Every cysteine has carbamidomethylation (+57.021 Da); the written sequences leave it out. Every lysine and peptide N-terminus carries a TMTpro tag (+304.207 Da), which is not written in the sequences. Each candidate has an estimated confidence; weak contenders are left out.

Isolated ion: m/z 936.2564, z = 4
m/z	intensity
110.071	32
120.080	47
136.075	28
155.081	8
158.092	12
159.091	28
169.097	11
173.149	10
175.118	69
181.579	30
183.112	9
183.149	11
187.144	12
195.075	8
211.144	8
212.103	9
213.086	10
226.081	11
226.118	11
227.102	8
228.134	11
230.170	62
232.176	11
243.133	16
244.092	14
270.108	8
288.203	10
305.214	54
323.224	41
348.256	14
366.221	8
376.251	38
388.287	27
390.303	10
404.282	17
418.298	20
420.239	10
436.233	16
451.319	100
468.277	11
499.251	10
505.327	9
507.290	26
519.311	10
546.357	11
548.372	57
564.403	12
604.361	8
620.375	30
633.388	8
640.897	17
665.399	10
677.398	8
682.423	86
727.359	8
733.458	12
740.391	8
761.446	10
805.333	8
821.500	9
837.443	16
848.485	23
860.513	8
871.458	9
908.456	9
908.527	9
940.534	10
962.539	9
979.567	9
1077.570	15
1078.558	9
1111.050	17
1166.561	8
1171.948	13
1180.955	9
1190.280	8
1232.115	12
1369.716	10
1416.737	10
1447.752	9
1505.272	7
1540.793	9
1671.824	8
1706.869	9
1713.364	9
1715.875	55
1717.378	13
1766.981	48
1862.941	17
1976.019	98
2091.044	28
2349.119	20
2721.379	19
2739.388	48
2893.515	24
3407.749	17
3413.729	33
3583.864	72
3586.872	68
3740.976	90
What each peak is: 1976.02 (y(19)), 682.42 (y(6)), 175.12 (y(1)), 305.21 (intact tag), 1766.98 (b(10)), 376.25 (b(1)), 620.38 (b(3)), 2091.04 (y(20)), 507.29 (b(2)), 848.49 (b(5)), 2349.12 (y(22)), 1862.94 (y(18)), 640.90 (b(6)++), 348.26 (a(1)), 158.09 (y(1)-NH3), 733.46 (b(4)), 940.53 (b(11)++), 288.20 (y(2)), 665.40 (y(6)-NH3), 979.57 (y(9)-NH3), 1447.75 (y(24)++), 821.50 (y(7)-NH3), 908.53 (y(8)-NH3), 1166.56 (y(22)-NH3++), 1505.27 (y(25)++)
Proposed peptides:
* AMIIDKLEEDISSSMTNSTAASRPPVTLR: 90%
Monoisotopic mass: 3740.9938 Da; Error: +0.7 ppm; Intensity explained: 31%; Cleavages seen: 13 of 28; Species: Mus musculus; Specificity: one end was not made by the enzyme

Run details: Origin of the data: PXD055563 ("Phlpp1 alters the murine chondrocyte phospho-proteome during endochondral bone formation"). This one is from Mus musculus. Sample details: material: chondrocytes; extract: total protein (unenriched); fraction: 10. The proteins were cleaved with trypsin. The peptides were measured on Orbitrap Fusion Lumos.